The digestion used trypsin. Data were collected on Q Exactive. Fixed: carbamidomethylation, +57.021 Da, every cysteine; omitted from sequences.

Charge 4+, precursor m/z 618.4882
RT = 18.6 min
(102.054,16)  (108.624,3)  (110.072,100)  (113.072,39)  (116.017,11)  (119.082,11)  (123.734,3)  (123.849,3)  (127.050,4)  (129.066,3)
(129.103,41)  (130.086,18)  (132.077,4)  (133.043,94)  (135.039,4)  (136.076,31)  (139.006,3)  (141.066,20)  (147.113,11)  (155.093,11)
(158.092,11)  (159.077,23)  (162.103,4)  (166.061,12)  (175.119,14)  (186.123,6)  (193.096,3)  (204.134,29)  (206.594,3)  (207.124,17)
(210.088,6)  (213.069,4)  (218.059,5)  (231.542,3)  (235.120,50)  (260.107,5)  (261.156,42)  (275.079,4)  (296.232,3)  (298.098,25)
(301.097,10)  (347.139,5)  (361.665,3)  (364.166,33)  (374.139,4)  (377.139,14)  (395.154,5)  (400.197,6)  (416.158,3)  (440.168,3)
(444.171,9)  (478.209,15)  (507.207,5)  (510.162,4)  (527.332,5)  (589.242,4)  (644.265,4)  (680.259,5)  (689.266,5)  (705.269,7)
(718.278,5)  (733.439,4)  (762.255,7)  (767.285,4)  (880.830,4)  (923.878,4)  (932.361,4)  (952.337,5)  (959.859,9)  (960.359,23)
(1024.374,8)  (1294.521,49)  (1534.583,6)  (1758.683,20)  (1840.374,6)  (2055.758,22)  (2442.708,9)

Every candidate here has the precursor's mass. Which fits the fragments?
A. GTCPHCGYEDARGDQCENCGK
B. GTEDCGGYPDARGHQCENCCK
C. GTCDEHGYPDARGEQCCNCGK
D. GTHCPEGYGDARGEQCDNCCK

The answer is GTCPHCGYEDARGDQCENCGK, option A.

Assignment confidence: 99%
Fragment ions: [(147.11, "y1"), (204.13, "y2"), (364.17, "y3"), (478.21, "y4"), (767.29, "y6"), (1294.52, "y11"), (1758.68, "y15"), (959.86, "y16^2+"), (2055.76, "y17"), (718.28, "y18^3+"), (159.08, "b2"), (416.16, "b4"), (129.10, "y1-H2O"), (130.09, "y1-NH3"), (186.12, "y2-H2O"), (347.14, "y3-NH3"), (589.24, "y5-H2O"), (141.07, "b2-H2O"), (301.10, "b3-H2O"), (207.12, "int(PH-CO)"), (218.06, "int(CG)"), (235.12, "int(PH)"), (275.08, "int(NC)"), (298.10, "int(HC)"), (400.20, "int(DARG)"), (510.16, "int(CGYE)"), (102.05, "immonium E"), (110.07, "immonium H"), (133.04, "immonium C(cam)"), (136.08, "immonium Y")]